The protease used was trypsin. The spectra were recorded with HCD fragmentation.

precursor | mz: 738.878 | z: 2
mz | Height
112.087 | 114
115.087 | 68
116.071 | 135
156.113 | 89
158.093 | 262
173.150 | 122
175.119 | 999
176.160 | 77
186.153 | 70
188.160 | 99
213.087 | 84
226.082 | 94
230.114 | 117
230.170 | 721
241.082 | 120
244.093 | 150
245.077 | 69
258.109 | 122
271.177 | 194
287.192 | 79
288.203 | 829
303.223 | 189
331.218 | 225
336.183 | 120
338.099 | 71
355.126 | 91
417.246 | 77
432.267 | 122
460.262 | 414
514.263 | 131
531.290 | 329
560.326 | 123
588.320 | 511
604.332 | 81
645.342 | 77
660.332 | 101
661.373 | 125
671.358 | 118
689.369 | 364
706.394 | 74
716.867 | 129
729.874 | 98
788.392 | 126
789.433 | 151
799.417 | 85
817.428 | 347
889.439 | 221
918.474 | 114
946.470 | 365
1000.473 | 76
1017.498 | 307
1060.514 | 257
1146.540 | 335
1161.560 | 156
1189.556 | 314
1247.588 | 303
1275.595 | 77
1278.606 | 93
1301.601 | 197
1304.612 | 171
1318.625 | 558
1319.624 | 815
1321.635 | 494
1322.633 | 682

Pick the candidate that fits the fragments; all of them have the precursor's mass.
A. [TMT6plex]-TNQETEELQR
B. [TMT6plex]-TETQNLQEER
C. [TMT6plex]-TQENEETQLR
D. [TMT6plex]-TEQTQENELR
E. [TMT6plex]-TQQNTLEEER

Best fit: D
The b and y ions that match come to 3 for A, 7 for B, 7 for C, 17 for D and 3 for E.

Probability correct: 99%
Peaks accounted for: 175.12 y1+; 288.20 y2+; 417.25 y3+; 531.29 y4+; 660.33 y5+; 788.39 y6+; 889.44 y7+; 1017.50 y8+; 1146.54 y9+; 331.22 b1+; 460.26 b2+; 588.32 b3+; 689.37 b4+; 817.43 b5+; 946.47 b6+; 1060.51 b7+; 1189.56 b8+; 158.09 y1-NH3+; 271.18 y2-NH3+; 514.26 y4-NH3+; 1000.47 y8-NH3+; 671.36 b4-H2O+; 799.42 b5-H2O+; 303.22 a1+; 432.27 a2+; 560.33 a3+; 661.37 a4+; 789.43 a5+; 918.47 a6+; 1161.56 a8+; 729.87 precursor-H2O++; 226.08 internal EN-H2O; 230.11 internal QT; 244.09 internal EN; 258.11 internal EQ; 112.09 R-NH3 immonium; 230.17 intact tag